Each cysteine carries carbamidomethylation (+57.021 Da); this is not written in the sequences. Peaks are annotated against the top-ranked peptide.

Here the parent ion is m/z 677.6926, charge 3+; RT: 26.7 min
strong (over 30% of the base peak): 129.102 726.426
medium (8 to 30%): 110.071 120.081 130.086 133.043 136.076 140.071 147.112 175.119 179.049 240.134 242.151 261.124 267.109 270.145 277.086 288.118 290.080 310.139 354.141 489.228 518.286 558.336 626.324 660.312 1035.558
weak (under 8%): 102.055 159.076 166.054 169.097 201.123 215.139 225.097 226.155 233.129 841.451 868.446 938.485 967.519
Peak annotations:
175.119 y1 +R
558.336 y6
726.426 y8 +PA
841.451 y9 +D
1035.558 y11 +PP
518.286 y11 2+
270.145 b3-H2O
240.134 int(PAA)
242.151 int(AAV)
310.139 int(PPD)
354.141 int(SHE)
102.055 imm. E
110.071 imm. H
Possible sequences:
  SSLQVSHEKPPDPAAVAAAR (prob. 90%)
Mods: none
Calculated mass: 2030.0545 Da
Share of listed intensity explained: 39%
Bond coverage: 5 of 19
Measured neutral mass: 2030.056 Da

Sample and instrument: Conditions of this sample: run type: standard. Peptides were fragmented with HCD. The peptides are synthetic standards.